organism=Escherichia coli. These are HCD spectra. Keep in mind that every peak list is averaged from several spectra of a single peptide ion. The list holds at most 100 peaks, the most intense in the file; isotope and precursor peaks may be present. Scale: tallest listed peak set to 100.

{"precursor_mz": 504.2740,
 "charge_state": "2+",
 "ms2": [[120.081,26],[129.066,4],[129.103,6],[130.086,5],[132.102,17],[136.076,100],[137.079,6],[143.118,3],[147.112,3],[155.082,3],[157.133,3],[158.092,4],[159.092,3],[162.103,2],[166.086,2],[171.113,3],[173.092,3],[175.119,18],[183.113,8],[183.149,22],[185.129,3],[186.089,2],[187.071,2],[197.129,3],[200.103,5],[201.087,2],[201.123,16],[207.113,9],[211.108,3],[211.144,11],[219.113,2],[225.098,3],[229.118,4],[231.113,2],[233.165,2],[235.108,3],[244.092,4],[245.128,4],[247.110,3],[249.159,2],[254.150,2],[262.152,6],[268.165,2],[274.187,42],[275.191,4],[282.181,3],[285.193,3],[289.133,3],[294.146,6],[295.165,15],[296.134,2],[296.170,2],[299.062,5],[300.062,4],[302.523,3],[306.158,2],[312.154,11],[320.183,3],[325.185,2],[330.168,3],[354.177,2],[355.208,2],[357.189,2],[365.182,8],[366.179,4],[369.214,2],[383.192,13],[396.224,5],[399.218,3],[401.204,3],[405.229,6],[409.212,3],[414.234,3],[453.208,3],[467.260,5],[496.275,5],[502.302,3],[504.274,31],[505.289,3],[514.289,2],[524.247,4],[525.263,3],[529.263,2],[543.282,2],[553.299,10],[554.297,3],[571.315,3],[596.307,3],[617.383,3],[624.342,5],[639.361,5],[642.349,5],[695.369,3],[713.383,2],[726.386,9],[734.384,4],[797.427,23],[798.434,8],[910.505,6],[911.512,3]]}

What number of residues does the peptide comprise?
10 residues in total.

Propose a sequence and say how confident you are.
EVTALGAAYL
Estimated probability: 99%
Could also be: none

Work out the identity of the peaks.
132.102 y1, 136.076 immonium Y, 137.079 immonium Y isotope, 200.103 int. GAA, 201.123 a2, 211.108 b2-H2O, 229.118 b2, 295.165 y2, 296.170 y2 isotope, 312.154 b3-H2O, 330.168 b3, 383.192 b4-H2O, 401.204 b4, 496.275 b5-H2O, 504.274 precursor++, 514.289 b5, 553.299 b6-H2O, 554.297 b6-H2O isotope, 571.315 b6, 624.342 b7-H2O, 642.349 b7, 695.369 b8-H2O, 713.383 b8

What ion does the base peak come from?
That's immonium Y at m/z 136.076, in other words the immonium ion of tyrosine.

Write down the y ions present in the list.
y1 and y2.